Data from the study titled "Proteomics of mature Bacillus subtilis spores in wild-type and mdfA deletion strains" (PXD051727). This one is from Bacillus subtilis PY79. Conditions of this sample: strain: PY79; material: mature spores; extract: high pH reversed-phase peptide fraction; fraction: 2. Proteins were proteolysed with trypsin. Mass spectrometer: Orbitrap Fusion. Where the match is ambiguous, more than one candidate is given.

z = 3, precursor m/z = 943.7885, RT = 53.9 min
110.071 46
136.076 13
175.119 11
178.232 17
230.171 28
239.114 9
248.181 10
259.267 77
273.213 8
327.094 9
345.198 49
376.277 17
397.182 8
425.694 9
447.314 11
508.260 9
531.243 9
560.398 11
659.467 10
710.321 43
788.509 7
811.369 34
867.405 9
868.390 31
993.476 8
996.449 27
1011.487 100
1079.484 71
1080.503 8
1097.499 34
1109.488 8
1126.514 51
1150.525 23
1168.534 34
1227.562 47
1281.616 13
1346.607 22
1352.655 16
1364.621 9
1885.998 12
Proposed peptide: [TMT6plex]-N[Deamidated]YSDTGQTAIAIHTN[Deamidated]GGSSYNLGTR (almost certain)
Formula: C116[13C]4H186N33[15N]O45
Precursor error: +0.7 ppm
Matched intensity: 76%
Backbone bonds with an ion: 15 of 24
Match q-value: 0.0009
Protein match: Extracellular metalloprotease (mpr, P39790)
Organism: Bacillus subtilis
Measured neutral mass: 2828.344 Da
Assignments: 110.071 [immonium H] | 136.076 [immonium Y] | 175.119 [y1] | 230.171 [intact tag] | 239.114 [int(HT)] | 345.198 [b1] | 508.260 [b2] | 710.321 [b4] | 811.369 [b5] | 868.390 [b6] | 993.476 [y10-H2O] | 996.449 [b7] | 1011.487 [y10] | 1079.484 [b8-H2O] | 1097.499 [b8] | 1109.488 [y11-NH3] | 1126.514 [y11] | 1150.525 [b9-H2O] | 1168.534 [b9] | 1227.562 [y12] | 1281.616 [b10] | 1346.607 [y13-H2O] | 1352.655 [b11] | 1364.621 [y13]